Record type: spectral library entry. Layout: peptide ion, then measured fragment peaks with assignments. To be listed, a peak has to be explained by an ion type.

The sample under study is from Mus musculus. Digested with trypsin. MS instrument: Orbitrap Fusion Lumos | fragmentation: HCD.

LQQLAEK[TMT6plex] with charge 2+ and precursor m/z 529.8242
214.155	10	a2
224.139	4	b2-18
225.123	14	b2-17
230.170	36	cleaved tag
242.150	40	b2
257.124	6	int(QQ)
313.187	3	int(QLA)
353.182	10	b3-17
370.208	17	b3
376.276	72	y1
400.247	12	y5-18^2
464.276	7	y6-18^2
487.307	8	y2-18
505.318	50	y2
559.329	3	y3-17
576.355	100	y3
689.439	53	y4
799.486	8	y5-18
800.471	20	y5-17
817.497	37	y5
928.528	10	y6-17
Assignment confidence: near certain

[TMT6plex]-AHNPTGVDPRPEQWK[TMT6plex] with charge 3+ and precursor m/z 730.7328
227.103	1	int(PE)
230.170	13	cleaved tag
252.109	4	int(HN)
254.161	9	int(PR)
273.212	3	a1
301.207	8	b1
355.161	2	int(PEQ)
376.276	6	y1
410.272	4	a2
438.266	12	b2
458.758	1	y5^2
459.260	2	y5^2 iso1
470.225	3	int(PTGVD)
480.257	3	int(PRPE)
524.314	6	a3
528.296	2	y6-17^2
528.798	2	y6-17^2 iso1
535.283	1	b3-17
552.309	22	b3
562.355	4	y2
576.823	2	y7-17^2
585.335	85	y7^2
585.837	100	y7^2 iso1
649.362	1	b4
673.388	1	y3-17
690.413	4	y3
750.409	1	b5
794.395	1	int(PRPEQW)
807.431	3	b6
819.455	2	y4
878.506	2	a7
906.501	3	b7
916.509	20	y5
1004.503	2	b8-17
1021.526	31	b8
1169.662	7	y7
1170.665	8	y7 iso1
Assignment confidence: near certain